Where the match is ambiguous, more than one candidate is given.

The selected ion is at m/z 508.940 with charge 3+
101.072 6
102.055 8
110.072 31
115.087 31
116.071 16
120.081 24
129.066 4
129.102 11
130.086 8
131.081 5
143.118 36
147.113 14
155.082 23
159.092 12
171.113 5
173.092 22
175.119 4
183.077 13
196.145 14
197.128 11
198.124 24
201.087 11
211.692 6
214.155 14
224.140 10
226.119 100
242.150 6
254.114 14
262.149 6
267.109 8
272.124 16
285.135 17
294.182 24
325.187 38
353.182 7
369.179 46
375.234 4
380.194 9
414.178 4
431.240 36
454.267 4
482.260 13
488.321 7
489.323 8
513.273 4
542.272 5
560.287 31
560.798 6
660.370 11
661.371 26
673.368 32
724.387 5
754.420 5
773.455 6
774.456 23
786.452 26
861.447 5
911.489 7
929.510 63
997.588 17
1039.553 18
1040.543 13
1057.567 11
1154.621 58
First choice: EAAVPQE[Methyl]IIEHFK
Probability correct: 90%
PTMs: methylation on E7
Elemental formula: C70H109N17O21
Share of listed intensity explained: 75%
Bonds covered: 11 of 12
Neutral mass: 1523.798 Da
Order not shown by the fragments: E1-A2
Assignments:
m/z 226.119: internal PQ
m/z 929.510: y7
m/z 1154.621: y9
m/z 369.179: internal PQE[Methyl]
m/z 325.187: internal VPQ
m/z 143.118: internal AV-CO
m/z 431.240: y3
m/z 673.368: y5
m/z 560.287: y4
m/z 110.072: imm(H)
m/z 786.452: y6
m/z 294.182: y2
m/z 120.081: imm(F)
m/z 198.124: internal PQ-CO
m/z 173.092: a2
m/z 1039.553: y8-H2O
m/z 285.135: internal HF
m/z 272.124: b3
m/z 147.113: y1
m/z 254.114: b3-H2O
m/z 482.260: internal PQE[Methyl]I
m/z 1040.543: y8-NH3
m/z 183.077: b2-H2O
m/z 129.102: y1-H2O
m/z 201.087: b2
m/z 197.128: internal VP
m/z 1057.567: y8
m/z 380.194: internal IEH
m/z 130.086: y1-NH3
m/z 267.109: internal EH
m/z 102.055: a1
m/z 353.182: b4-H2O
m/z 242.150: internal AAV
m/z 101.072: imm(Q)
m/z 724.387: internal PQE[Methyl]IIE
m/z 542.272: y4-H2O
m/z 171.113: internal AV
m/z 414.178: internal EHF

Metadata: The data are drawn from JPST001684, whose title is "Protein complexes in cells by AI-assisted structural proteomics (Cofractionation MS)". The sample derives from Bacillus subtilis subsp. subtilis str. 168. Sample conditions: strain: 168. Digested with trypsin. Instrument used: Q Exactive.